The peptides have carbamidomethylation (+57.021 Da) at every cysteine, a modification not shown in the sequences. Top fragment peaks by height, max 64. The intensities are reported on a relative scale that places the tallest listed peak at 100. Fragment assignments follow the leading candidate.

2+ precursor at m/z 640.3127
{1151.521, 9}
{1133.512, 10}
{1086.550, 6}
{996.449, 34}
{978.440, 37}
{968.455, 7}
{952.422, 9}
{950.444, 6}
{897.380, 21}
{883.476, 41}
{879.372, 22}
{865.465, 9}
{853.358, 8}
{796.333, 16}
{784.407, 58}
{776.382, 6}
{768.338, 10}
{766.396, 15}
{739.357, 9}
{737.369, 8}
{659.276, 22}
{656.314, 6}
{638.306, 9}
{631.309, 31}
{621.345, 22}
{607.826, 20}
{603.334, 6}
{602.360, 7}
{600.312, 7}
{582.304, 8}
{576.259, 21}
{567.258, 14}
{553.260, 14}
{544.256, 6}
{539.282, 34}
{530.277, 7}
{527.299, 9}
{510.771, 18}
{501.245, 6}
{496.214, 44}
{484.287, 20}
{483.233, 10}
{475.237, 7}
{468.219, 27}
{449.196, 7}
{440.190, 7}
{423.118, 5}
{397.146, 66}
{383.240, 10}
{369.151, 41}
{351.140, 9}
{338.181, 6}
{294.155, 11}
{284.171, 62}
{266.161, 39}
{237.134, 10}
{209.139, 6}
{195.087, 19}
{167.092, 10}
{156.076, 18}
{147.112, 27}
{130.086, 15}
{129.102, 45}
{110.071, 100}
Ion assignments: y1 +K = 147.112, y2 +H = 284.171, y3 +V = 383.240, y4 +T = 484.287, y5 +H = 621.345, y6 +Y = 784.407, y7 +V = 883.476, y8++ +H = 510.771, y9++ +G = 539.282, b4 = 397.146, b5 +V = 496.214, b6 +Y = 659.276, b7 +H = 796.333, b8 +T = 897.380, b8++ = 449.196, b9 +V = 996.449, b10 +H = 1133.512, b10++ = 567.258, y1-H2O = 129.102, y1-NH3 = 130.086, y2-H2O = 266.161, y5-H2O = 603.334, y6-H2O = 766.396, y7-H2O = 865.465, y9-H2O++ = 530.277, b8-H2O = 879.372, b8-H2O++ = 440.190, b9-H2O = 978.440, a4 = 369.151, a5 = 468.219, a7 = 768.338, a9 = 968.455, precursor-H2O++ = 631.309, internal GH-CO = 167.092, internal GH = 195.087, internal HV-CO = 209.139, internal HV = 237.134, internal GHV = 294.155, internal HTV = 338.181, internal HTVH = 475.237, internal VYHT = 501.245, imm H = 110.071
Proposed peptides:
- SDGHVYHTVHK [very strong]
Modifications: none | Molecular formula: C56H82N18O17 | Calculated monoisotopic mass: 1278.6105 Da | Error: +0.2 ppm | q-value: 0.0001 | From protein: Sodium-dependent phosphate transporter 2 (SLC20A2, Q08357) | Position in protein: 339-349 | Measured neutral mass: 1278.611 Da

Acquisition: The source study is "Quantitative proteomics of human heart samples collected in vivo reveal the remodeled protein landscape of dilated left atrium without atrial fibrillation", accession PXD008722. Source species: Homo sapiens. Conditions of this sample: material: right atrium biopsy; clinical group: mitral valve regurgitation; fraction: 4. Digestion was done with trypsin. The peptide ions were fragmented by HCD; the mass spectrometer was Q Exactive.